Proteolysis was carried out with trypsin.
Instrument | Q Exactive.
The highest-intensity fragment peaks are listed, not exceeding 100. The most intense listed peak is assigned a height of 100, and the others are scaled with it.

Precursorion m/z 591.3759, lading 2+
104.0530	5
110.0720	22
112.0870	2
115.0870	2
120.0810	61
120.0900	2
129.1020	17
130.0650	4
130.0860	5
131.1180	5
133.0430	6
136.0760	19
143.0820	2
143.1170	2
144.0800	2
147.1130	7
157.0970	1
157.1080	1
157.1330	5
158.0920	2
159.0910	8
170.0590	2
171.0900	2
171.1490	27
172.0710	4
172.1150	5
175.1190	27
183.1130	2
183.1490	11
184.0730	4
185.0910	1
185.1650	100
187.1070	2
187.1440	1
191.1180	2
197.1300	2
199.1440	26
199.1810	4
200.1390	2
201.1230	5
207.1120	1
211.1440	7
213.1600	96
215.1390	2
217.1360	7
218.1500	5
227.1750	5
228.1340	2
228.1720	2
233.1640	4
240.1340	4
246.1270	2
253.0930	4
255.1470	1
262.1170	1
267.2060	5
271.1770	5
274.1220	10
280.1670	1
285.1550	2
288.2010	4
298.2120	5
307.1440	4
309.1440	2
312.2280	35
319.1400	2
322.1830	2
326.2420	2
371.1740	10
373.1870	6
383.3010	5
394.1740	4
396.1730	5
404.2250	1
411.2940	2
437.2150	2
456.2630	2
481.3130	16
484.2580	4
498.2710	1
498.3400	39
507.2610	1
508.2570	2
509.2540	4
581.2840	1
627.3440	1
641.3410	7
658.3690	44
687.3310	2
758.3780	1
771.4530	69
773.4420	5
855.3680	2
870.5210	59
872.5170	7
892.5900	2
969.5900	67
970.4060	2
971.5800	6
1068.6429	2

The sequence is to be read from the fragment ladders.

Precursor neutral mass is 1180.737 Da (m/z 591.3759, charge state 2+).

y series, reading in from the C-terminus, initial value water plus a proton (19.018):
y1 175.1190: +156.1012 = R
y2 288.2010: +113.0820 = L/I
y4 498.3400: +210.1390 = tentatively L/I + P, order unknown
y5 658.3690: +160.0290 = C(+57.02)
y6 771.4530: +113.0840 = L/I
y7 870.5210: +99.0680 = V
y8 969.5900: +99.0690 = V
y9 1068.6429: +99.0529 = V
From the last y ion to the intact peptide (MH+): 113.10 = L/I

Reading the b ions from the N-terminus, with a proton (1.007) as the start:
b2 213.1600: +212.1527 = tentatively L/I + V, order unknown
b3 312.2280: +99.0680 = V
b4 411.2940: +99.0660 = V

From these steps alone: LVVVLC[Carbamidomethyl]<gap 210.1390>LR. L = Leu or Ile.

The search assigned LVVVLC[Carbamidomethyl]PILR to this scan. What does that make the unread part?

Gap 210.1390 -> PI (210.137)
Peptide mass: 1180.737 Da (calculated).

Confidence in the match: firm
Labelled peaks:
imm R-NH3 112.0870
imm C(cam) 133.0430
y1-H2O 157.1080
y1-NH3 158.0920
int. VV-CO 171.1490
y1 175.1190
int. PI-CO 183.1490
a2 185.1650
int. VV 199.1440
int. IL-CO 199.1810
int. PI 211.1440
b2 213.1600
int. IL 227.1750
int. LC[Carbamidomethyl]-CO 246.1270
y2-NH3 271.1770
int. LC[Carbamidomethyl] 274.1220
y2 288.2010
int. VVV 298.2120
b3 312.2280
int. LC[Carbamidomethyl]P 371.1740
int. VLC[Carbamidomethyl] 373.1870
a4 383.3010
b4 411.2940
y4-NH3 481.3130
int. LC[Carbamidomethyl]PI 484.2580
y4 498.3400
y5-NH3 641.3410
y5 658.3690
y6 771.4530
y7 870.5210
y8 969.5900
y9 1068.6429